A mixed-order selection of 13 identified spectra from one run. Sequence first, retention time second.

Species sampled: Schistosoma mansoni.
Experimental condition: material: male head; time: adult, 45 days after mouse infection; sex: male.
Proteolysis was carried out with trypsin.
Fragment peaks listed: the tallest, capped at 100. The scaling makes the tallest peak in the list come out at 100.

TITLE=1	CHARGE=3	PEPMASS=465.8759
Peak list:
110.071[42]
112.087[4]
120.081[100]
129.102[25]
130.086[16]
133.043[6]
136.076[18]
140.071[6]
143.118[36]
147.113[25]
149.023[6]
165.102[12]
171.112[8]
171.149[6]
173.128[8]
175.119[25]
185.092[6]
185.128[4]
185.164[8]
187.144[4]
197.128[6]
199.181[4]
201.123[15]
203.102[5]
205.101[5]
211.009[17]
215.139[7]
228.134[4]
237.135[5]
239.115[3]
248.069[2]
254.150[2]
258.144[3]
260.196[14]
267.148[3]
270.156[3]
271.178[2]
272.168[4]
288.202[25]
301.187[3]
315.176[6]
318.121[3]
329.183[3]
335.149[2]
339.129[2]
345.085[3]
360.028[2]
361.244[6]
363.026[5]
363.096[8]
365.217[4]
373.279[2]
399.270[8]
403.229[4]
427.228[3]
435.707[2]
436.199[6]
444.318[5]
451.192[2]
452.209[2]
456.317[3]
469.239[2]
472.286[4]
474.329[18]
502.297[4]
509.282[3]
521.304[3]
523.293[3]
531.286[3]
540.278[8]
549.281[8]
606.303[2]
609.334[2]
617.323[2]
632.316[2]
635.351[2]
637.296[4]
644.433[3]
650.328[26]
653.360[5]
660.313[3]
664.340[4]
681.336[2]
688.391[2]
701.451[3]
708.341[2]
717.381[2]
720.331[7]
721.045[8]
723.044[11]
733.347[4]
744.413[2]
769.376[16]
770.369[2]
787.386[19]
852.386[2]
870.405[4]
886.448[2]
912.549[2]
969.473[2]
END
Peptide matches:
#1 FC[Carbamidomethyl]SDVHTLTC[Carbamidomethyl]R [secure, 99%]
Peaks accounted for:
m/z 110.071: immonium H
m/z 112.087: immonium R-NH3
m/z 120.081: immonium F
m/z 133.043: immonium C(cam)
m/z 175.119: y1
m/z 318.121: y2-NH3
m/z 335.149: y2
m/z 345.085: int. C[Carbamidomethyl]SD-H2O
m/z 363.096: int. C[Carbamidomethyl]SD
m/z 436.199: y3
m/z 549.281: y4
m/z 632.316: y5-H2O
m/z 650.328: y5
m/z 769.376: y6-H2O
m/z 787.386: y6
m/z 886.448: y7
Recorded at 45.3 min

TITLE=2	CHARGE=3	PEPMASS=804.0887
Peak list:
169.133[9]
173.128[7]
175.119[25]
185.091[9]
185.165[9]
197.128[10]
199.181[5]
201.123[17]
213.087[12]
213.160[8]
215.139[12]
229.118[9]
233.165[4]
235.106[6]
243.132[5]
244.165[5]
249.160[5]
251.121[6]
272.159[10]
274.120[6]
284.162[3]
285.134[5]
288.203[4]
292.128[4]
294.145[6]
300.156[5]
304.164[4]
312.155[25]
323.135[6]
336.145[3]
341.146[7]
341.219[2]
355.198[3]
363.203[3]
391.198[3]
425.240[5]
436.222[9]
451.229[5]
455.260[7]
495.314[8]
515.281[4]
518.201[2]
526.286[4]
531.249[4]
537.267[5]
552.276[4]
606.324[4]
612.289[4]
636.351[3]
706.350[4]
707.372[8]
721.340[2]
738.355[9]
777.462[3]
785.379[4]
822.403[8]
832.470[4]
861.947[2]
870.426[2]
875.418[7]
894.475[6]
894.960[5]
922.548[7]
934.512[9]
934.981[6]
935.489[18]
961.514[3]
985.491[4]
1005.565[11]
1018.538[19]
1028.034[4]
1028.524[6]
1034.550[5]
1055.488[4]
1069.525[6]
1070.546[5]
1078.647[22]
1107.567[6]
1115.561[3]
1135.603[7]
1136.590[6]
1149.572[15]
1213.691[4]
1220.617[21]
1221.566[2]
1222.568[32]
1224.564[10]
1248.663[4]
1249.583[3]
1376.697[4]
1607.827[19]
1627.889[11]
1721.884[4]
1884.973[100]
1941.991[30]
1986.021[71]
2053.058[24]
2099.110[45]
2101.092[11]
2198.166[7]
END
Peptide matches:
#1 DPVITPC[Carbamidomethyl]GITYDRPSIISHLR [secure, 99%]
Peaks accounted for:
m/z 175.119: y1
m/z 185.091: a2
m/z 213.087: b2
m/z 272.159: int. GIT
m/z 284.162: a3
m/z 288.203: y2
m/z 294.145: b3-H2O
m/z 312.155: b3
m/z 425.240: b4
m/z 526.286: b5
m/z 922.548: y8
m/z 1078.647: y9
m/z 1627.889: y14
m/z 1884.973: y16
m/z 2099.110: y18
m/z 2198.166: y19
Recorded at 125.9 min

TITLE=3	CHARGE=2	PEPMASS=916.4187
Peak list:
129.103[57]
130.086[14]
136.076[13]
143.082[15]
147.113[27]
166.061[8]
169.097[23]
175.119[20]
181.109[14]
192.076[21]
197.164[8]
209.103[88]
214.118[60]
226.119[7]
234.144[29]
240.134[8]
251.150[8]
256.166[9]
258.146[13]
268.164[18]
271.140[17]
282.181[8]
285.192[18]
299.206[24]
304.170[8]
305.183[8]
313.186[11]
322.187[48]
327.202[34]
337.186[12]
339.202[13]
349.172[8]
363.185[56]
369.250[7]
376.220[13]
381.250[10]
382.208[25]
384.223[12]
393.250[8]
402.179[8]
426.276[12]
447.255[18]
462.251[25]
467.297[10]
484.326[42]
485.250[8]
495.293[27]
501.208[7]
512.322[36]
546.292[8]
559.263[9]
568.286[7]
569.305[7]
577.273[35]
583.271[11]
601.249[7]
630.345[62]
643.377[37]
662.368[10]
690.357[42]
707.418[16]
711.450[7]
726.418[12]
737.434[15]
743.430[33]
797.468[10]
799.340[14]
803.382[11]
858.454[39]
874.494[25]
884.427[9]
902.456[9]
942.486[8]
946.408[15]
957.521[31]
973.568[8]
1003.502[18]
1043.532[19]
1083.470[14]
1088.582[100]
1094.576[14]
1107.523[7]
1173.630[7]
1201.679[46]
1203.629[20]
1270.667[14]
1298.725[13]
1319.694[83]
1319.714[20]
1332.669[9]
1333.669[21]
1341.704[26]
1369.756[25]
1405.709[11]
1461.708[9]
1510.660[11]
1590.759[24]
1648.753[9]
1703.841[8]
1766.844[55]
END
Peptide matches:
#1 AHLYTYHFTDSFDSK [secure, 99%]
Peaks accounted for:
m/z 129.103: y1-H2O
m/z 130.086: y1-NH3
m/z 136.076: immonium Y
m/z 147.113: y1
m/z 181.109: a2
m/z 209.103: b2
m/z 234.144: y2
m/z 322.187: b3
m/z 349.172: y3
m/z 485.250: b4
m/z 568.286: b5-H2O
m/z 583.271: y5
m/z 799.340: y7
m/z 946.408: y8
m/z 1083.470: y9
m/z 1510.660: y12
Another precursor seems to contribute: KGVNLPGAHVDLPAVSEK [z=2] - b3 285.192, y3 363.185, b5 512.322, y6 630.345, b8 737.434, y7 743.430, y8 858.454, b9 874.494, y9 957.521, b11 1088.582, y10 1094.576, b13 1298.725, y13 1319.694, b14 1369.756
Recorded at 83.8 min

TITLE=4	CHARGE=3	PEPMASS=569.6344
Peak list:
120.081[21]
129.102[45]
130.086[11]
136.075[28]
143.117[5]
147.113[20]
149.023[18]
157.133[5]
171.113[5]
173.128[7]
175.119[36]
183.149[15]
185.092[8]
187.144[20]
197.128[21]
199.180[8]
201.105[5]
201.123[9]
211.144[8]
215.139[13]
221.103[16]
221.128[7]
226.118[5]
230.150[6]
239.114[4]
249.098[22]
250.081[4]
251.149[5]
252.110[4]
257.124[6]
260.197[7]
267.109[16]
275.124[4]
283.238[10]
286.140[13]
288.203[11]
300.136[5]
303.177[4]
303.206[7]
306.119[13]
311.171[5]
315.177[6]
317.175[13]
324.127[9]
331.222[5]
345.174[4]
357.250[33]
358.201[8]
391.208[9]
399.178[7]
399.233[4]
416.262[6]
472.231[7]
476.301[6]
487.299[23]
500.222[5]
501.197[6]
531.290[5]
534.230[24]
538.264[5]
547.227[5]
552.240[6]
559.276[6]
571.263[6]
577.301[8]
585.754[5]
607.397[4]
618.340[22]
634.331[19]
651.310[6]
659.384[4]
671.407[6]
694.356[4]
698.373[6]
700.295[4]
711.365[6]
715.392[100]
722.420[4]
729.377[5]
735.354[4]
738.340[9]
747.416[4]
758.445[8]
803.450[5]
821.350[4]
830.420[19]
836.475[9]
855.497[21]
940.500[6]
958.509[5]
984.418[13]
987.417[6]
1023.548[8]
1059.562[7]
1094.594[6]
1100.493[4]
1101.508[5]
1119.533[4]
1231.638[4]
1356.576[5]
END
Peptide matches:
#1 LTFNHAEATDLHPIK [secure, 99%]
Peaks accounted for:
m/z 120.081: immonium F
m/z 129.102: y1-H2O
m/z 130.086: y1-NH3
m/z 147.113: y1
m/z 187.144: a2
m/z 197.128: b2-H2O
m/z 215.139: b2
m/z 260.197: y2
m/z 357.250: y3
m/z 476.301: y4-H2O
m/z 607.397: y5
m/z 722.420: y6
m/z 1023.548: y9
m/z 1094.594: y10
m/z 1100.493: b10
m/z 1231.638: y11
Recorded at 63.9 min

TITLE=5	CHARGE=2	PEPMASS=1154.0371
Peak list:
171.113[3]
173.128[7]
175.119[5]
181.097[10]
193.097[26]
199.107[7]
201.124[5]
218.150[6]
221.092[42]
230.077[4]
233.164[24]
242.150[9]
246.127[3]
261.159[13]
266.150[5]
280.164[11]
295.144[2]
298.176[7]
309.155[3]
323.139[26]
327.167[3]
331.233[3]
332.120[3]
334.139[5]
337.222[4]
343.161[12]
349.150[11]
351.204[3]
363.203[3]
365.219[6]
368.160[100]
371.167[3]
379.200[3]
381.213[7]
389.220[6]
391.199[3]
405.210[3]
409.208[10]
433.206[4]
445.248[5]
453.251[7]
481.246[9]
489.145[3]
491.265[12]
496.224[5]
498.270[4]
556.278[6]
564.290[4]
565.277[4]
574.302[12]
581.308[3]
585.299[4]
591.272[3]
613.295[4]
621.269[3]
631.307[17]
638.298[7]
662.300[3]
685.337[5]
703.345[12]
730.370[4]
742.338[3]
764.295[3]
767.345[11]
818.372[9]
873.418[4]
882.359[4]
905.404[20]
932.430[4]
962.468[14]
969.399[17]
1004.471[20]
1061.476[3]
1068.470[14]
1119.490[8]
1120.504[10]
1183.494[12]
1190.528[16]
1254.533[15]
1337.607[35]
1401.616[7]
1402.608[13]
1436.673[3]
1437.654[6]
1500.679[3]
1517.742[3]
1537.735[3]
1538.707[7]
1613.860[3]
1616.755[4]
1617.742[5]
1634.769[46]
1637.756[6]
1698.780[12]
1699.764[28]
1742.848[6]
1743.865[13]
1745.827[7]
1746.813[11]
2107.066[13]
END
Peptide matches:
#1 GYFIQPTVFADVSDEM[Oxidation]C[Carbamidomethyl]IAK [secure, 99%]
Peaks accounted for:
m/z 193.097: a2
m/z 201.124: y2-NH3
m/z 218.150: y2
m/z 221.092: b2
m/z 280.164: int. PTV-H2O
m/z 298.176: int. PTV
m/z 309.155: int. QPT-H2O
m/z 327.167: int. QPT
m/z 331.233: y3
m/z 334.139: int. FAD
m/z 368.160: b3
m/z 389.220: int. FIQ
m/z 433.206: int. VFAD
m/z 453.251: a4
m/z 481.246: b4
m/z 491.265: y4
m/z 574.302: y5-CH4SO
m/z 621.269: y5-NH3
m/z 631.307: int. PTVFAD
m/z 638.298: y5
m/z 703.345: y6-CH4SO
m/z 767.345: y6
m/z 818.372: y7-CH4SO
m/z 882.359: y7
m/z 905.404: y16-NH3(2+)
m/z 969.399: y8
m/z 1004.471: y9-CH4SO
m/z 1068.470: y9
m/z 1183.494: y10
m/z 1190.528: y11-CH4SO
m/z 1254.533: y11
m/z 1337.607: y12-CH4SO
m/z 1401.616: y12
m/z 1436.673: y13-CH4SO
m/z 1500.679: y13
m/z 1634.769: y15-CH4SO
m/z 1698.780: y15
Recorded at 159.0 min

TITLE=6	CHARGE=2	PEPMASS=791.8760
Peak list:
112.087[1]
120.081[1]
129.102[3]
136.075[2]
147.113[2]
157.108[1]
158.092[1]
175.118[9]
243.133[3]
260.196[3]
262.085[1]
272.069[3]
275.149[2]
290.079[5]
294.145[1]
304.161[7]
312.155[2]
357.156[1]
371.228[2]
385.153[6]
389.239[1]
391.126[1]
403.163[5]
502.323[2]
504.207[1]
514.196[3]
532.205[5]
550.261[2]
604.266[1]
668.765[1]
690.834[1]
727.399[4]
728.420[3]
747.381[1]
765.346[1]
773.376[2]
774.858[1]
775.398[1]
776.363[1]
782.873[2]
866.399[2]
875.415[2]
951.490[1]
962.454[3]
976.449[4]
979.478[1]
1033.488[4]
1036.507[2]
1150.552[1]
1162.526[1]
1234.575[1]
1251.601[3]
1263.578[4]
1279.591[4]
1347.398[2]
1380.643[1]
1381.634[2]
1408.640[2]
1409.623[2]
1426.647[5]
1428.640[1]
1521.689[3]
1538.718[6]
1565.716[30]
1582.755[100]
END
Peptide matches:
#1 RYTEASGTLGNEER [secure, 99%]
Peaks accounted for:
m/z 112.087: immonium R-NH3
m/z 136.075: immonium Y
m/z 157.108: y1-H2O
m/z 158.092: y1-NH3
m/z 175.118: y1
m/z 304.161: y2
m/z 550.261: b4
m/z 604.266: y5
m/z 765.346: b7
m/z 782.873: precursor-H2O(2+)
m/z 866.399: b8
m/z 875.415: y8
m/z 951.490: a9
m/z 962.454: y9
m/z 979.478: b9
m/z 1033.488: y10
m/z 1036.507: b10
m/z 1150.552: b11
m/z 1162.526: y11
m/z 1251.601: a12
m/z 1263.578: y12
m/z 1279.591: b12
m/z 1380.643: a13
m/z 1381.634: a13 13C
m/z 1408.640: b13
m/z 1409.623: y13-NH3
m/z 1426.647: y13
Recorded at 25.4 min

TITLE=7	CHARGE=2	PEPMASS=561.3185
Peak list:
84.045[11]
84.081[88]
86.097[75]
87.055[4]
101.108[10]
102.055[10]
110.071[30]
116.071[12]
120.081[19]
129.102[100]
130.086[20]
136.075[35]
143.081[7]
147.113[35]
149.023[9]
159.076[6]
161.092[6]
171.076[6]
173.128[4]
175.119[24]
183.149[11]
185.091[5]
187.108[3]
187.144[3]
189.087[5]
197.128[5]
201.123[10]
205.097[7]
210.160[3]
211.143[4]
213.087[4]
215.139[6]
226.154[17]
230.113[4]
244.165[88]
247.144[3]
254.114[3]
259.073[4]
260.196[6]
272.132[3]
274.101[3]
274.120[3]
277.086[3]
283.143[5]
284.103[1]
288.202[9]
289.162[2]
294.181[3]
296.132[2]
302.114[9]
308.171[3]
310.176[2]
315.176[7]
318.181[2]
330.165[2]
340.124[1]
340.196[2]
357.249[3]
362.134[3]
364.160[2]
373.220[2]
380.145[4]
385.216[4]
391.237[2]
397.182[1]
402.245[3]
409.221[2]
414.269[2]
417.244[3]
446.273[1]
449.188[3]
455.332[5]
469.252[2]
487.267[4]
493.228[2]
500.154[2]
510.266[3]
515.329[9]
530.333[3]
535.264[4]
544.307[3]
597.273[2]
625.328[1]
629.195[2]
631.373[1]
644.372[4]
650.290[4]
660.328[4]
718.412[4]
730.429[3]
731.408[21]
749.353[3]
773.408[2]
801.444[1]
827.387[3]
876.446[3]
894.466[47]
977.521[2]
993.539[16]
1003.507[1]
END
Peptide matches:
#1 KVYSEIINR [secure, 99%]
Peaks accounted for:
m/z 84.045: immonium E-H2O
m/z 84.081: immonium K-NH3
m/z 86.097: immonium L/I
m/z 87.055: immonium N
m/z 101.108: a1
m/z 102.055: immonium E
m/z 136.075: immonium Y
m/z 175.119: y1
m/z 210.160: b2-H2O
m/z 211.143: b2-NH3
m/z 272.132: y2-NH3
m/z 289.162: y2
m/z 330.165: int. SEI
m/z 362.134: int. YSE-H2O
m/z 373.220: b3-H2O
m/z 380.145: int. YSE
m/z 385.216: y3-NH3
m/z 391.237: b3
m/z 402.245: y3
m/z 417.244: b7(2+)
m/z 493.228: int. YSEI
m/z 515.329: y4
m/z 644.372: y5
m/z 731.408: y6
m/z 894.466: y7
m/z 993.539: y8
Recorded at 35.6 min

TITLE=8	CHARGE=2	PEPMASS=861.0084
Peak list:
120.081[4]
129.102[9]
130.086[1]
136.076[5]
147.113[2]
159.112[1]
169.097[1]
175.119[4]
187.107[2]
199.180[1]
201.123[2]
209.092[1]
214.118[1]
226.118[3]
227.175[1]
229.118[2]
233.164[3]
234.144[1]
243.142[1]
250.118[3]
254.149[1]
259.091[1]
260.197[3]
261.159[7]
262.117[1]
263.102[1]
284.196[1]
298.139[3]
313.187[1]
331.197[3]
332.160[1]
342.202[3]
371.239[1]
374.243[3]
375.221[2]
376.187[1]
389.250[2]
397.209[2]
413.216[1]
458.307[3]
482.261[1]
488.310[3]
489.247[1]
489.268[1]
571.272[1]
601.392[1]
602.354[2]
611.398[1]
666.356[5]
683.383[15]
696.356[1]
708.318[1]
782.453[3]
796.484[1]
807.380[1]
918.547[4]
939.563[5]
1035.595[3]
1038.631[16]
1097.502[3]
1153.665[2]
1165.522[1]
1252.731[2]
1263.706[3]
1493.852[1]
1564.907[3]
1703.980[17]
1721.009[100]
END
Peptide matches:
#1 RAGAIVDVPVGVELLGR [secure, 99%]
Peaks accounted for:
m/z 175.119: y1
m/z 254.149: int. PVG
m/z 284.196: int. AIV
m/z 313.187: int. AGAI
m/z 342.202: int. VEL
m/z 458.307: y4
m/z 482.261: int. PVGVE
m/z 666.356: b7-NH3
m/z 683.383: b7
m/z 782.453: b8
m/z 939.563: y9
m/z 1035.595: b11
m/z 1038.631: y10
m/z 1153.665: y11
m/z 1252.731: y12
m/z 1263.706: b13
m/z 1564.907: y16
m/z 1721.009: precursor
Recorded at 130.6 min

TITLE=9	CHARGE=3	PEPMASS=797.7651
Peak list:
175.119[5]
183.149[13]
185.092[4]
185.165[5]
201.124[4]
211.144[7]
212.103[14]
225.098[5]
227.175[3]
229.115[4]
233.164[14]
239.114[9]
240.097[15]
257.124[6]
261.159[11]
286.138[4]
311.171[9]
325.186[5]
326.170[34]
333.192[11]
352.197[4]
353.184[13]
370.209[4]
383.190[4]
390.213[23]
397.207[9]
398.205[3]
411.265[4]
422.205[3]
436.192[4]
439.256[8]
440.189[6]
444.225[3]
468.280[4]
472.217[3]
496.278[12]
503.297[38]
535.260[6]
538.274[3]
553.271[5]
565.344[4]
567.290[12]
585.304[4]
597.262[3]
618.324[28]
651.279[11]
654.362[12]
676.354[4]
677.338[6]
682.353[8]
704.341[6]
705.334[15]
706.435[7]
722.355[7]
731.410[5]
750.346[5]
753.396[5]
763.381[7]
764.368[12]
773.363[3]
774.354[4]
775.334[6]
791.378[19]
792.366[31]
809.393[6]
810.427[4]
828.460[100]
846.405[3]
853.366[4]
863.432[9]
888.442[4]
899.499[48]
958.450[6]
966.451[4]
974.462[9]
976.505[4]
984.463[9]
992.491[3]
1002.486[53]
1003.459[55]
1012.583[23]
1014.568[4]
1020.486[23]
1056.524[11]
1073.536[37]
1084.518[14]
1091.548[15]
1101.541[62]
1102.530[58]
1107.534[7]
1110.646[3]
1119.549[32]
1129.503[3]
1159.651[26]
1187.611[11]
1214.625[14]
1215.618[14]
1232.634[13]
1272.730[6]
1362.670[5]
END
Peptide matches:
#1 QQLSQHSPNVLFLAPIDLGWK [secure, 99%]
Peaks accounted for:
m/z 183.149: int. PI-CO
m/z 185.092: int. SP
m/z 201.124: int. LS
m/z 211.144: int. PI
m/z 212.103: int. PN
m/z 225.098: int. HS
m/z 233.164: int. LF-CO
m/z 239.114: b2-H2O
m/z 240.097: b2-NH3
m/z 257.124: b2
m/z 261.159: int. LF
m/z 286.138: int. DLG
m/z 311.171: int. PNV
m/z 326.170: int. PID
m/z 333.192: y2
m/z 352.197: b3-H2O
m/z 353.184: b3-NH3
m/z 370.209: b3
m/z 390.213: y3
m/z 397.207: int. APID
m/z 398.205: int. SPNV
m/z 436.192: int. HSPN
m/z 439.256: int. PIDL
m/z 440.189: int. SQHS
m/z 472.217: int. DLGW
m/z 496.278: int. PIDLG
m/z 503.297: y4
m/z 567.290: b5-H2O
m/z 585.304: b5
m/z 618.324: y5
m/z 682.353: int. PIDLGW
m/z 704.341: b6-H2O
m/z 705.334: b6-NH3
m/z 722.355: b6
m/z 731.410: y6
m/z 791.378: b7-H2O
m/z 792.366: b7-NH3
m/z 809.393: b7
m/z 828.460: y7
m/z 888.442: b8-H2O
m/z 899.499: y8
m/z 992.491: a9
m/z 1003.459: b9-NH3
m/z 1012.583: y9
m/z 1020.486: b9
m/z 1101.541: b10-H2O
m/z 1102.530: b10-NH3
m/z 1119.549: b10
m/z 1159.651: y10
m/z 1214.625: b11-H2O
m/z 1215.618: b11-NH3
m/z 1232.634: b11
m/z 1272.730: y11
m/z 1362.670: b12-NH3
Recorded at 170.5 min

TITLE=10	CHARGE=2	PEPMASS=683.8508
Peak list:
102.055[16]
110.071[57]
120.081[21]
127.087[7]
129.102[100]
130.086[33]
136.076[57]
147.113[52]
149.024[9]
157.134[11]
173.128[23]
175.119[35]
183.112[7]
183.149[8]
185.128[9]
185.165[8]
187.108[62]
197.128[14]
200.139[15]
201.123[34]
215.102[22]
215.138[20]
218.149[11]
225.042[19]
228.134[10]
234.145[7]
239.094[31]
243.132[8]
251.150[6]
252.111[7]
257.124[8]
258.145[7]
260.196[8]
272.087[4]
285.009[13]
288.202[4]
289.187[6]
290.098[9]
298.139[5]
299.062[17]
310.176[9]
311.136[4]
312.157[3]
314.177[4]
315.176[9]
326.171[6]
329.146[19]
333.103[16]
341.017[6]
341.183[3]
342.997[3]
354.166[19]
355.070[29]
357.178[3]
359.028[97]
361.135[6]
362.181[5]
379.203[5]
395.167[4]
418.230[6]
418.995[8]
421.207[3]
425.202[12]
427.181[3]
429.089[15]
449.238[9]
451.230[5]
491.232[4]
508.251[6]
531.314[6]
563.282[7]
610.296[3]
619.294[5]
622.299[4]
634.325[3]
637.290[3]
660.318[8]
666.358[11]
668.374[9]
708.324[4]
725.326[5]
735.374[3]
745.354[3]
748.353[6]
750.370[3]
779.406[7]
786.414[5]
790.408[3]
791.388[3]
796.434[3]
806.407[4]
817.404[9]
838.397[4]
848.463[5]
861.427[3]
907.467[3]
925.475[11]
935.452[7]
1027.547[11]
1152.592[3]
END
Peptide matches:
#1 DVNLEQHLEAAK [secure, 99%]
Peaks accounted for:
m/z 102.055: immonium E
m/z 110.071: immonium H
m/z 129.102: y1-H2O
m/z 130.086: y1-NH3
m/z 147.113: y1
m/z 187.108: a2
m/z 200.139: y2-H2O
m/z 201.123: y2-NH3
m/z 215.102: b2
m/z 218.149: y2
m/z 289.187: y3
m/z 311.136: b3-H2O
m/z 329.146: b3
m/z 357.178: int. NLE
m/z 395.167: int. EQH
m/z 418.230: y4
m/z 425.202: b4-NH3
m/z 451.230: int. HLEA
m/z 508.251: int. LEQH
m/z 531.314: y5
m/z 668.374: y6
m/z 779.406: y7-NH3
m/z 796.434: y7
m/z 907.467: y8-H2O
m/z 925.475: y8
m/z 1152.592: y10
Recorded at 59.6 min

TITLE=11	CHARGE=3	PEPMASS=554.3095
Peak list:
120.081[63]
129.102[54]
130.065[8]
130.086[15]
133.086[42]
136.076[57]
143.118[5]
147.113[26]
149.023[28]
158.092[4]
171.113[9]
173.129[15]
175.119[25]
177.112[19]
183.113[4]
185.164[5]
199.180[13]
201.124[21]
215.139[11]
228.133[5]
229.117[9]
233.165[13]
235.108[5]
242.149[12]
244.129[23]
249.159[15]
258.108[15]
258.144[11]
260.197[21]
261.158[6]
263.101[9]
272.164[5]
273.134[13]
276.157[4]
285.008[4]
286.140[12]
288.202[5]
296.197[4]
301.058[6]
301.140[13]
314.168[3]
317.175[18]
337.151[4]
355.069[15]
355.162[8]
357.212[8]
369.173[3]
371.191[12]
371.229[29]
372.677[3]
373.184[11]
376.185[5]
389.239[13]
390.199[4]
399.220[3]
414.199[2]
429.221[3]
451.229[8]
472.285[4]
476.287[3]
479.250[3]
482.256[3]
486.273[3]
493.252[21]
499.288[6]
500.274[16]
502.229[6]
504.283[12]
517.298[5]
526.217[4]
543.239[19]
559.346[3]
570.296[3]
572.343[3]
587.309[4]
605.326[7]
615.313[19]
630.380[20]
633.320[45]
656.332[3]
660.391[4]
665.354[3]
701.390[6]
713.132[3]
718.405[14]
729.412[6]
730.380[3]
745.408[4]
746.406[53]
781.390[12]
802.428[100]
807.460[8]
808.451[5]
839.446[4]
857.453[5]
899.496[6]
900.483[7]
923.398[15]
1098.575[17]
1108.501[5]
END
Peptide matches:
#1 KDFLELIGDIQELK [secure, 99%]
Peaks accounted for:
m/z 120.081: immonium F
m/z 129.102: y1-H2O
m/z 130.086: y1-NH3
m/z 147.113: y1
m/z 244.129: b2
m/z 260.197: y2
m/z 286.140: int. IGD
m/z 371.191: int. IQE
m/z 371.229: y3-H2O
m/z 373.184: b3-H2O
m/z 376.185: int. DFL
m/z 389.239: y3
m/z 390.199: int. FLE
m/z 414.199: int. GDIQ
m/z 476.287: a4
m/z 486.273: b4-H2O
m/z 499.288: y4-H2O
m/z 500.274: y4-NH3
m/z 504.283: b4
m/z 517.298: y4
m/z 605.326: a5
m/z 615.313: b5-H2O
m/z 630.380: y5
m/z 633.320: b5
m/z 745.408: y6
m/z 746.406: b6
m/z 802.428: y7
Recorded at 172.3 min

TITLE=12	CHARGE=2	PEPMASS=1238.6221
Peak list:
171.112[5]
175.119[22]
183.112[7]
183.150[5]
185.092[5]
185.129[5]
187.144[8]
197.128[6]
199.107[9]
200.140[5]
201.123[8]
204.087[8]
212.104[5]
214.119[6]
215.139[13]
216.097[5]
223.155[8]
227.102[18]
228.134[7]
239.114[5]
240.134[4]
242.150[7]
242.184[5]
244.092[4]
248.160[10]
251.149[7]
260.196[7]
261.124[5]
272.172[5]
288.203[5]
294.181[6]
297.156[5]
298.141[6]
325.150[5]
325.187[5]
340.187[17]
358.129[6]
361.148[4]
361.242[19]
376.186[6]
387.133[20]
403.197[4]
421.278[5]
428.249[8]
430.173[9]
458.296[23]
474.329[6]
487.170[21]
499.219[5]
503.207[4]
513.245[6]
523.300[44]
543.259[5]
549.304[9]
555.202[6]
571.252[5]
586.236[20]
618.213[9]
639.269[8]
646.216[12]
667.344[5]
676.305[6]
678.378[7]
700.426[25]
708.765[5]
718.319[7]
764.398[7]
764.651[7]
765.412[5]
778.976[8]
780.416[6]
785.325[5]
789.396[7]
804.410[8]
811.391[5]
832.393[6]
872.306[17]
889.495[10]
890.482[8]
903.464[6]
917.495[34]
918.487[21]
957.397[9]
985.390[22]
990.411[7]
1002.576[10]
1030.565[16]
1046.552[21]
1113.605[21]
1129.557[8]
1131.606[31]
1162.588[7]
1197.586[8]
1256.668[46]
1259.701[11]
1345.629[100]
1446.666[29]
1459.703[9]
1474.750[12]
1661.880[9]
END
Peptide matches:
#1 IKYDFLHITPPMC[Carbamidomethyl]C[Carbamidomethyl]PEILTK [secure, 99%]
Peaks accounted for:
m/z 242.184: b2
m/z 248.160: y2
m/z 340.187: int. PEI
m/z 361.242: y3
m/z 376.186: int. DFL
m/z 387.133: int. C[Carbamidomethyl]PE
m/z 474.329: y4
m/z 513.245: int. DFLH
m/z 646.216: int. PPMC[Carbamidomethyl]C[Carbamidomethyl]
m/z 667.344: b5
m/z 700.426: y6
m/z 780.416: b6
m/z 889.495: a7
m/z 917.495: b7
m/z 1002.576: a8
m/z 1030.565: b8
m/z 1113.605: b9-H2O
m/z 1131.606: b9
m/z 1345.629: y11
m/z 1446.666: y12
Recorded at 148.0 min

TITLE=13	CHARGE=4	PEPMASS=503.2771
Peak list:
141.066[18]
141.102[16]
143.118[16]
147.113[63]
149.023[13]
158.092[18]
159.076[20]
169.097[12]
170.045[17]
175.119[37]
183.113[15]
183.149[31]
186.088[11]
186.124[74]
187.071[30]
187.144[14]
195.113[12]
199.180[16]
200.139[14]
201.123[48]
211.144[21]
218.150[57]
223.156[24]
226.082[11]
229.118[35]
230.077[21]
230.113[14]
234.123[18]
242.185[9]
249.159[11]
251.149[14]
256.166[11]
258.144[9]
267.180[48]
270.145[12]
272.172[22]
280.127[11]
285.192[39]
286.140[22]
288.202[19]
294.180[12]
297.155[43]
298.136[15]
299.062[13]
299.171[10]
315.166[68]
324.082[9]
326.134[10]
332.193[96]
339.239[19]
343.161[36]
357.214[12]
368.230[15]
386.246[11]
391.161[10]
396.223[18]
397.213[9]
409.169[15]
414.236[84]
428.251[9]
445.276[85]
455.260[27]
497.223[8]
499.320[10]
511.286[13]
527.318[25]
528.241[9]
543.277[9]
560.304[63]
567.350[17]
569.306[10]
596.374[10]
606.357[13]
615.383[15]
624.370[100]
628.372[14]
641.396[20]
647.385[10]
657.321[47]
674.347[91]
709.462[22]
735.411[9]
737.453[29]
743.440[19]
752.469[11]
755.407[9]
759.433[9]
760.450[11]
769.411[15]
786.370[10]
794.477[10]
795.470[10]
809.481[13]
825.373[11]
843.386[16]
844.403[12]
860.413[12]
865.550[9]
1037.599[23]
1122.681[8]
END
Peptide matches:
#1 GKVEPLKLDGLGENDLNAK [secure, 99%]
Peaks accounted for:
m/z 147.113: y1
m/z 158.092: int. NA-CO
m/z 159.076: int. GE-CO
m/z 169.097: b2-NH3
m/z 183.149: int. PL-CO
m/z 186.088: int. NA
m/z 186.124: b2
m/z 187.071: int. GE
m/z 200.139: y2-H2O
m/z 201.123: y2-NH3
m/z 211.144: int. PL
m/z 218.150: y2
m/z 229.118: int. VE
m/z 230.077: int. ND
m/z 242.185: int. LK
m/z 267.180: b3-H2O
m/z 285.192: b3
m/z 286.140: int. LDG
m/z 299.171: int. LNA
m/z 315.166: y3-NH3
m/z 332.193: y3
m/z 339.239: int. PLK
m/z 343.161: int. NDL
m/z 357.214: int. KVE
m/z 396.223: b4-H2O
m/z 414.236: b4
m/z 428.251: y4-NH3
m/z 445.276: y4
m/z 511.286: b5
m/z 543.277: y5-NH3
m/z 560.304: y5
m/z 567.350: int. PLKLD
m/z 596.374: a6
m/z 606.357: b6-H2O
m/z 624.370: b6
m/z 657.321: y6-NH3
m/z 674.347: y6
m/z 752.469: b7
m/z 843.386: y8-NH3
m/z 860.413: y8
m/z 865.550: b8
m/z 1037.599: b10
Recorded at 84.3 min